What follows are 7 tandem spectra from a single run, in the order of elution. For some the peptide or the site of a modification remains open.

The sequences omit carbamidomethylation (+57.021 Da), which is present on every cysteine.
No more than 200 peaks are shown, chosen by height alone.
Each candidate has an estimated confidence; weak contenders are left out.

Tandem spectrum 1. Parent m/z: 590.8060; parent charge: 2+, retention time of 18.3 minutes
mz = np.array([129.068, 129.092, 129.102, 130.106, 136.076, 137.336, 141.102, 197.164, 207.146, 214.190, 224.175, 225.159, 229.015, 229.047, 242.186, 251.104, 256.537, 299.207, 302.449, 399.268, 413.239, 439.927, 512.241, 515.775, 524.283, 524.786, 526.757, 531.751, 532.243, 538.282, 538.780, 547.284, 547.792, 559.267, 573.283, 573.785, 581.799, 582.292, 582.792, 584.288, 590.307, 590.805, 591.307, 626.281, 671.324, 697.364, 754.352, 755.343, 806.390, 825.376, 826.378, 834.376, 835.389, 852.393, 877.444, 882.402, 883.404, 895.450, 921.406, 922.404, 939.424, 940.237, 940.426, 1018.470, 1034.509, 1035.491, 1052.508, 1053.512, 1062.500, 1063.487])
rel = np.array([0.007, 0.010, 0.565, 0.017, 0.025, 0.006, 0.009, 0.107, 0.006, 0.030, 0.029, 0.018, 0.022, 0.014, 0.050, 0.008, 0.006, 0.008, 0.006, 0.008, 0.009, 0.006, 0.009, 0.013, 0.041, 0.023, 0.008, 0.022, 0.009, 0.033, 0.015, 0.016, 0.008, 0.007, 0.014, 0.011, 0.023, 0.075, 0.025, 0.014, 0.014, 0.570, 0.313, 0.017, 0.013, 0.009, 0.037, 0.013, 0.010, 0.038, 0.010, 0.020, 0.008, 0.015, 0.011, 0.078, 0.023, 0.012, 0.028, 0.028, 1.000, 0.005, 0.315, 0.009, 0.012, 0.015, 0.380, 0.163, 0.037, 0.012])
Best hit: KIGGAQNRSYS
Probability correct: 99%
Calculated monoisotopic mass: 1179.5996 Da
What each peak is:
ion	m/z
Y immonium	136.076
a_2	214.190
b_2-H2O	224.175
b_2-NH3	225.159
b_2	242.186
y_2-H2O	251.104
b_3	299.207
b_8++	413.239
y_4	512.241
y_10++	526.757
b_10++	538.282
b_10++ isotope	538.780
parent-H2O++	581.799
parent-NH3++	582.292
parent-NH3++ isotope	582.792
parent++	590.805
parent++ isotope	591.307
y_5	626.281
y_6	754.352
y_7	825.376
y_7 isotope	826.378
y_8	882.402
y_8 isotope	883.404
y_9-H2O	921.406
y_9-NH3	922.404
y_9	939.424
y_9 isotope	940.426
y_10-H2O	1034.509
y_10-NH3	1035.491
y_10	1052.508
y_10 isotope	1053.512

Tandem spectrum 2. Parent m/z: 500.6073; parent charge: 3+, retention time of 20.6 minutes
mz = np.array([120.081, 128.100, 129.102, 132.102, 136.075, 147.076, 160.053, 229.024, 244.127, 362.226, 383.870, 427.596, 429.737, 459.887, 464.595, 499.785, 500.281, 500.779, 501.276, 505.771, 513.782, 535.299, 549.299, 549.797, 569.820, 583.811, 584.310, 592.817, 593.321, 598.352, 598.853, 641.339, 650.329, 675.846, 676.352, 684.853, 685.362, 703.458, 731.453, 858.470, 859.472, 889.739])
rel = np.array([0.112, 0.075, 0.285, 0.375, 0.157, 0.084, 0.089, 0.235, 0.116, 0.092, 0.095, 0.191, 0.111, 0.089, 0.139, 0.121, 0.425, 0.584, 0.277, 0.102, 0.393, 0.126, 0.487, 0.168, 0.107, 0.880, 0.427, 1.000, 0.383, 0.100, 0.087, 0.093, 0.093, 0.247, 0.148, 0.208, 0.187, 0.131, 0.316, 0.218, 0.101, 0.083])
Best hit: KTTHRPHPAASPSL
Probability correct: 90%
Calculated monoisotopic mass: 1498.8005 Da
What each peak is:
ion	m/z
y_1	132.102
b_7++	429.737
b_9++	513.782
b_10++	549.299
b_10++ isotope	549.797
b_11-H2O++	583.811
b_11-H2O++ isotope	584.310
b_11++	592.817
b_11++ isotope	593.321
b_12++	641.339
b_13-H2O++	675.846
b_13-H2O++ isotope	676.352
b_13++	684.853
b_7	858.470
b_7 isotope	859.472

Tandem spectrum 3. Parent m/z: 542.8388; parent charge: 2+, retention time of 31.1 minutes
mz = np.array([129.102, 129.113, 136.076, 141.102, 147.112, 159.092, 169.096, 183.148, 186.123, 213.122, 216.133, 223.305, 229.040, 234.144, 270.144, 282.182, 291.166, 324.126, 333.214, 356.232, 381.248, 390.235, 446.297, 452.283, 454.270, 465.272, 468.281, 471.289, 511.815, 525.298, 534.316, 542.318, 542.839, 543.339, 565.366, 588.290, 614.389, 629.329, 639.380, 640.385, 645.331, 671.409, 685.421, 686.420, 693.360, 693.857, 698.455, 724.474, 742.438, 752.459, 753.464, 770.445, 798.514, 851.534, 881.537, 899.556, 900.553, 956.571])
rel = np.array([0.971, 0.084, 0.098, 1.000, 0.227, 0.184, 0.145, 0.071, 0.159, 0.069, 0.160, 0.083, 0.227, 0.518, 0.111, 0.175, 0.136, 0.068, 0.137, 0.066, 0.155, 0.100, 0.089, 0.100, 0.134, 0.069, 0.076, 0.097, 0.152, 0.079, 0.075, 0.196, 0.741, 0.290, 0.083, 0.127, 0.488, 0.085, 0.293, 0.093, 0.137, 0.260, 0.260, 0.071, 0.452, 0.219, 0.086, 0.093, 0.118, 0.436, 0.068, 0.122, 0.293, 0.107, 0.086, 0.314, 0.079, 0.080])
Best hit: KGPKLDLVKS
Probability correct: 40%
Close rivals: KGPKLDLKVS (35%)
The peaks leave doubt about the order of one residue pair.
What each peak is (first sequence):
ion	m/z
b_2-NH3	169.096
b_2	186.123
y_2-H2O	216.133
y_2	234.144
y_3	333.214
y_4	446.297
parent-NH3++	534.316
parent++	542.839
parent++ isotope	543.339
b_6	639.380
b_6 isotope	640.385
a_7	724.474
b_7	752.459
b_7 isotope	753.464
b_8	851.534
y_8-H2O	881.537
y_8	899.556
y_8 isotope	900.553
y_9	956.571

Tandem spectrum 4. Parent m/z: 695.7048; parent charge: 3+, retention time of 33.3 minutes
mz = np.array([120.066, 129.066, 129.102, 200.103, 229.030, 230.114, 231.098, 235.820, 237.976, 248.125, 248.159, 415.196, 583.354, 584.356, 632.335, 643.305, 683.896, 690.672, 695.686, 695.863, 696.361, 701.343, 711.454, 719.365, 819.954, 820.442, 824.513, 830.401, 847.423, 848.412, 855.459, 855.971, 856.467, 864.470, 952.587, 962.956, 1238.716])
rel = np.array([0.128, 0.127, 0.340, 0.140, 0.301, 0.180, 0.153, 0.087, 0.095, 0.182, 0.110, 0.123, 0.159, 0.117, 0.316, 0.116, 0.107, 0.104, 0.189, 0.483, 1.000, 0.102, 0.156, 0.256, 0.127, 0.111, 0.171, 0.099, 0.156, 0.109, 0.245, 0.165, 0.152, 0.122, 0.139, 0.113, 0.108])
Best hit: KKAAAQLLQSQAQQSGAQQT
Probability correct: 90%
Calculated monoisotopic mass: 2084.0974 Da
What each peak is:
ion	m/z
y_1	120.066
b_2++	129.102
y_2-H2O	230.114
y_2-NH3	231.098
y_2	248.125
int(QSQA)	415.196
b_13++	683.896
b_7	711.454
b_16++	819.954
b_17++	855.459
b_9	952.587
b_12	1238.716

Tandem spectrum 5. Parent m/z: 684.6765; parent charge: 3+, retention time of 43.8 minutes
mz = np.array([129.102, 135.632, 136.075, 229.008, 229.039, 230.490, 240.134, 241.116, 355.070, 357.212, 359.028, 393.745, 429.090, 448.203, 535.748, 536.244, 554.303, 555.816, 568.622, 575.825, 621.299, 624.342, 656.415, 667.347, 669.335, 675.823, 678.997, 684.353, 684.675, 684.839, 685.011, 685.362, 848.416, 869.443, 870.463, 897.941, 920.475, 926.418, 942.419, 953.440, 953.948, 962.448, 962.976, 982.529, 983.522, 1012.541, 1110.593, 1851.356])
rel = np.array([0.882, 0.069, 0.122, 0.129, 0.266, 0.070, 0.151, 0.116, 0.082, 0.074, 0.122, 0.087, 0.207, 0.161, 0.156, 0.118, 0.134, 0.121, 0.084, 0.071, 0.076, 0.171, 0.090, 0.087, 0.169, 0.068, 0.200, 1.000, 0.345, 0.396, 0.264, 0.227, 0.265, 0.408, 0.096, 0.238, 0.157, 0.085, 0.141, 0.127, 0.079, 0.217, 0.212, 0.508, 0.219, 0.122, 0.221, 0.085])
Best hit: KEVSMDDHKLSLDELHR
Probability correct: 99%
Calculated monoisotopic mass: 2051.0106 Da
What each peak is:
ion	m/z
b_2-H2O	240.134
b_2-NH3	241.116
b_3	357.212
b_9++	535.748
y_4	554.303
y_9++	555.816
y_10++	624.342
y_5	669.335
parent-NH3+++	678.997
parent+++	684.675
parent+++ isotope	685.011
y_14++	848.416
y_7	869.443
y_15++	897.941
y_8	982.529

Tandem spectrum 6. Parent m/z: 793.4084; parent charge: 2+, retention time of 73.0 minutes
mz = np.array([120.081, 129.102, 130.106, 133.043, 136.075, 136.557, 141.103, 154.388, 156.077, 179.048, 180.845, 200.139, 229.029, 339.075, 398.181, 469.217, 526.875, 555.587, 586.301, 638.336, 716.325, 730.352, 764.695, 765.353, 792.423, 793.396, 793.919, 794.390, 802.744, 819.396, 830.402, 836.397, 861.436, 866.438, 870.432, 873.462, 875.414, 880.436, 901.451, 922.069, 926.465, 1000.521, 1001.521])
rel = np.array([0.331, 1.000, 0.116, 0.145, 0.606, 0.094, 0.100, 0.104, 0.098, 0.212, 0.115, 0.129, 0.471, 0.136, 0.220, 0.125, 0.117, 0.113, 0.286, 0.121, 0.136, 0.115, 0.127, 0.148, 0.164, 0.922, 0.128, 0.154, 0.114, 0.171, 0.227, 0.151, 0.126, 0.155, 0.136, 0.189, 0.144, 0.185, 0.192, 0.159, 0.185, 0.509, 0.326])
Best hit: KAAYNPGQAVPWNAV
Probability correct: 90%
Calculated monoisotopic mass: 1584.8049 Da
What each peak is:
ion	m/z
Y immonium	136.075
b_2	200.139
int(PWN)	398.181
int(PWNA)	469.217
y_5	586.301
a_9	873.462
b_9	901.451
b_10	1000.521
b_10 isotope	1001.521

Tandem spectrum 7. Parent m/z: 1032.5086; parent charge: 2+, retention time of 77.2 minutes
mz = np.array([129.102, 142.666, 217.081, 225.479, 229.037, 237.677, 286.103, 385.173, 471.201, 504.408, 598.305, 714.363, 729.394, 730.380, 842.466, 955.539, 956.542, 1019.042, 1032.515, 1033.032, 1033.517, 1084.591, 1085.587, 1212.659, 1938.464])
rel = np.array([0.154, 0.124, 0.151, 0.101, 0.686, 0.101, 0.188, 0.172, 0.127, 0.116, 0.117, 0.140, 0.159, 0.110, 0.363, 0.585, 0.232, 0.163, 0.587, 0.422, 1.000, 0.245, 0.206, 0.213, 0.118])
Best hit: KELETQLLEQCTVDTSVA
Probability correct: 60%
What each peak is:
ion	m/z
b_10-NH3++	598.305
b_7	842.466
b_8	955.539
b_8 isotope	956.542
parent++	1032.515
b_9	1084.591
b_9 isotope	1085.587
b_10	1212.659

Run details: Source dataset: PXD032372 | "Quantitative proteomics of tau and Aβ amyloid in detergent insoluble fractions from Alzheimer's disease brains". The sample derives from Homo sapiens. Sample conditions: material: frontal cortex; clinical group: Alzheimer's disease. Enzyme used for proteolysis: Lys-N. These are HCD spectra acquired on Orbitrap Eclipse.